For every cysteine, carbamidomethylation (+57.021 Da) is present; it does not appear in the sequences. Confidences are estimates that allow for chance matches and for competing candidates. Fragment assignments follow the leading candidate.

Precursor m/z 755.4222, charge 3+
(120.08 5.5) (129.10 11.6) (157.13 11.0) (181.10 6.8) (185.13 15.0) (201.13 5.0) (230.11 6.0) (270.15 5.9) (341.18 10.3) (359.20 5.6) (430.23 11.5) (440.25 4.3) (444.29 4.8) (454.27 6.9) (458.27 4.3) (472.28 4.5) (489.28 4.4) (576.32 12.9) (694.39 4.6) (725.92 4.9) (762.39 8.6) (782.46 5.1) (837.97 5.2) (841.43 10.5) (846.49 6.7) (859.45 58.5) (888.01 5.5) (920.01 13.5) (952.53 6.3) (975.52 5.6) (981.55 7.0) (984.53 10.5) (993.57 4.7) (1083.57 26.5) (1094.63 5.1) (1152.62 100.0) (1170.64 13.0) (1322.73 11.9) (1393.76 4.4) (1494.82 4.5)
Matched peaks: 489.28 (y(5)) | 576.32 (y(6)) | 762.39 (y(7)) | 859.45 (y(8)) | 430.23 (y(8) 2+) | 1152.62 (y(11)) | 1322.73 (y(13)) | 1393.76 (y(14)) | 1494.82 (y(15)) | 185.13 (b(2)) | 359.20 (b(4)) | 472.28 (b(5)) | 841.43 (y(8)-H2O) | 341.18 (b(4)-H2O) | 454.27 (b(5)-H2O) | 981.55 (b(11)-H2O) | 1094.63 (b(12)-H2O) | 157.13 (a(2)) | 444.29 (a(5)) | 181.10 (PT[-18.0106] internal) | 201.13 (SI internal) | 230.11 (QT internal)
Likeliest peptide: IASSIVAQTAGIPT[-18.0106]LPWSGSGLR, 25% or IASSIVAQT[-18.0106]AGIPTLPWSGSGLR, 5% or another sequence or form, 70%
The site of the modification is ambiguous.

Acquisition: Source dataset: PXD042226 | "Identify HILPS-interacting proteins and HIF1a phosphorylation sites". Organism: Homo sapiens. Sample conditions: material: RNA pull-down eluate; treatment: bait: biotinylated sense HILPS RNA. Proteins were digested with trypsin. Recorded with HCD fragmentation (instrument: Q Exactive).